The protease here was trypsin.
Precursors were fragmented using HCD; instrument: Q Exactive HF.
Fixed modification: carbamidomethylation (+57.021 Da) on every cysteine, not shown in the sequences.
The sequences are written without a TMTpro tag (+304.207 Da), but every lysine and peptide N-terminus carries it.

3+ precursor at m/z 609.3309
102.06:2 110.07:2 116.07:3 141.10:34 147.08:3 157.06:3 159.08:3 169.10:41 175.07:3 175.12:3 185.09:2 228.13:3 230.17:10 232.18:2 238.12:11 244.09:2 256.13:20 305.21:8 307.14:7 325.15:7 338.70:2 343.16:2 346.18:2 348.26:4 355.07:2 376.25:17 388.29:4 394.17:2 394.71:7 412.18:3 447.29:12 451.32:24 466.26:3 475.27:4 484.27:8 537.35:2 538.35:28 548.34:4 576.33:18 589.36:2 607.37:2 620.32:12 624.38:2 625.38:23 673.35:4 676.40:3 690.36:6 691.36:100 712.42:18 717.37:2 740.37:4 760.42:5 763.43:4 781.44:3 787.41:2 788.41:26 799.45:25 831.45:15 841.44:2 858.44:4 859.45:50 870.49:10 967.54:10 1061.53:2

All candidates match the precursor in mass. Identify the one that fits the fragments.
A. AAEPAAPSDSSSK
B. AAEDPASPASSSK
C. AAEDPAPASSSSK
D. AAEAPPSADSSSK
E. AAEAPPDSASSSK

C; AAEDPAPASSSSK. Count of matched b and y ions: 8 for A, 13 for B, 15 for C, 8 for D and 9 for E.

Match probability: 99%
Matched peaks: 451.32 [y1], 538.35 [y2], 625.38 [y3], 712.42 [y4], 799.45 [y5], 870.49 [y6], 967.54 [y7], 484.27 [y7 2+], 690.36 [y11 2+], 376.25 [b1], 447.29 [b2], 576.33 [b3], 691.36 [b4], 788.41 [b5], 859.45 [b6], 607.37 [y3-H2O], 781.44 [y5-H2O], 475.27 [y7-H2O 2+], 673.35 [b4-H2O], 841.44 [b6-H2O], 348.26 [a1], 548.34 [a3], 760.42 [a5], 831.45 [a6], 141.10 [internal PA-CO], 147.08 [internal SS-CO], 157.06 [internal SS-H2O], 159.08 [internal AS], 169.10 [internal PA], 175.07 [internal SS], 238.12 [internal PAS-H2O], 256.13 [internal PAS], 343.16 [internal PASS], 102.06 [imm E], 305.21 [intact tag]